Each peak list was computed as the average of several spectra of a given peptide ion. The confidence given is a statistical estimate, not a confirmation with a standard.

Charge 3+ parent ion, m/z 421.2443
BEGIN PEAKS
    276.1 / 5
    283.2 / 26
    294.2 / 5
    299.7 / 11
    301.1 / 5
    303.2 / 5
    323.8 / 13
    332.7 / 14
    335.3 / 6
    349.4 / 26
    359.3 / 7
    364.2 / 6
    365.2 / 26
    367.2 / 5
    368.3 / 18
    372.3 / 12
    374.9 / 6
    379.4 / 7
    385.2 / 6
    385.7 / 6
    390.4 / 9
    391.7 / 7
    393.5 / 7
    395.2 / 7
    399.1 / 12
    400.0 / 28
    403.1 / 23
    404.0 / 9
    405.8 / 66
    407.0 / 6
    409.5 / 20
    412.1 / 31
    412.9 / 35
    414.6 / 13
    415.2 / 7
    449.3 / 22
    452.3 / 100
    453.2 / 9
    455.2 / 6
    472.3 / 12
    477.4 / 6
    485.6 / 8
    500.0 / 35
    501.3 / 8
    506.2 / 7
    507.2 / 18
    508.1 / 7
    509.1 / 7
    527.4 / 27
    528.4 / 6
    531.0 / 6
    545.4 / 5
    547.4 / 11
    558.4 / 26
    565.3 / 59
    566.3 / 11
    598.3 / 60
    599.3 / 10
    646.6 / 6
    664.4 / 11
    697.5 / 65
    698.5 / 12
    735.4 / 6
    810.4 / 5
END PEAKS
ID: KGDIIAVLSAM(+15.99)K
ID confidence: 99%
Other possibilities: -
Modified residues: oxidation on M11
Calculated mass: 1260.7112 Da
Cleavages seen: 7 of 11
Protein: Pyruvate carboxylase (pyr1, Q9UUE1)
Residues: 1138-1149
Peaks accounted for:
ion	m/z
b3-H2O or y5++	283.2
y2	294.2
b6++	299.7
b3	301.1
y6++	332.7
b7++	349.4
y3	365.2
y7++	368.3
b8++	405.8
b9++	449.3
y4	452.3
y4 isotope	453.2
b5	527.4
b5 isotope	528.4
y5-H2O	547.4
b11++ or y11-H2O++	558.4
y5	565.3
y5 isotope	566.3
b6	598.3
b6 isotope	599.3
y6	664.4
b7	697.5
b7 isotope	698.5
y7	735.4

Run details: The sample was taken from Schizosaccharomyces pombe. These are CID spectra. The fragment scans are low resolution (about ±0.5 m/z).